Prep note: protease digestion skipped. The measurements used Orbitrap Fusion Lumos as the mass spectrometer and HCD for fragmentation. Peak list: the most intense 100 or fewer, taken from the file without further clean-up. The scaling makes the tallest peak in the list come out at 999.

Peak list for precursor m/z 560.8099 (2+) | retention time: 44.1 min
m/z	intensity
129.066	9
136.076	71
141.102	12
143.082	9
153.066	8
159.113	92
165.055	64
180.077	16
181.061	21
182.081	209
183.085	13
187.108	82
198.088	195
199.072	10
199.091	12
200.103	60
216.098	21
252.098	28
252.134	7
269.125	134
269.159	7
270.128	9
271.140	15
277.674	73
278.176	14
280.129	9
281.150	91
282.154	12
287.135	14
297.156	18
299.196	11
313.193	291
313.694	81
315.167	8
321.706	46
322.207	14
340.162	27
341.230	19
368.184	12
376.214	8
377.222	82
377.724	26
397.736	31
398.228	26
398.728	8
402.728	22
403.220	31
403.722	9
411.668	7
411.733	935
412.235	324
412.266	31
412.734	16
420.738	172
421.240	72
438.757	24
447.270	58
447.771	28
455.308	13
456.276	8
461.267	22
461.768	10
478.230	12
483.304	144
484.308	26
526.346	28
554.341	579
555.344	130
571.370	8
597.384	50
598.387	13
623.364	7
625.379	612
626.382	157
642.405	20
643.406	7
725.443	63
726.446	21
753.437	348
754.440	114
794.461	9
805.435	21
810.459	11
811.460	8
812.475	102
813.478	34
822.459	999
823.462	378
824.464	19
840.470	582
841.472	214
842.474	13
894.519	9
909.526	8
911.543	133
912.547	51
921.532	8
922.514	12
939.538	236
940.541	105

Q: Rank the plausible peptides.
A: LRNQLQSVY (99%)

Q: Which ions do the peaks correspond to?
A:
immonium Y	136.08
SV-CO internal	159.11
y1	182.08
y1 isotope	183.09
SV internal	187.11
QS-H2O internal	198.09
QS-H2O internal isotope	199.09
QS internal	216.10
y2	281.15
y2 isotope	282.15
QSV-H2O internal	297.16
b5^2+	313.19
b5^2+ isotope	313.69
QSV internal	315.17
y3	368.18
b6^2+	377.22
b6^2+ isotope	377.72
b7-H2O^2+	411.73
b7-H2O^2+ isotope	412.24
b7-H2O^2+ 2nd isotope	412.73
b7^2+	420.74
b7^2+ isotope	421.24
b8-H2O^2+	461.27
b8-H2O^2+ isotope	461.77
y4-H2O	478.23
a5	597.38
a5 isotope	598.39
b5	625.38
b5 isotope	626.38
a6	725.44
a6 isotope	726.45
b6	753.44
b6 isotope	754.44
a7	812.48
a7 isotope	813.48
b7-H2O	822.46
b7-H2O isotope	823.46
b7-H2O 2nd isotope	824.46
b7	840.47
b7 isotope	841.47
b7 2nd isotope	842.47
a8	911.54
a8 isotope	912.55
b8-H2O	921.53
b8-NH3	922.51
b8	939.54
b8 isotope	940.54

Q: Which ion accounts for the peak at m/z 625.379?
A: The peak at m/z 625.379 is b5: the first 5 residues (LRNQL), charge 1+.

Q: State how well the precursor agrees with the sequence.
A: Theoretical m/z = 560.8091, thus error = +1.4 ppm.

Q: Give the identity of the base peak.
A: The m/z 822.459 peak is b7-H2O, meaning the first 7 residues (LRNQLQS), charge 1+ after loss of water.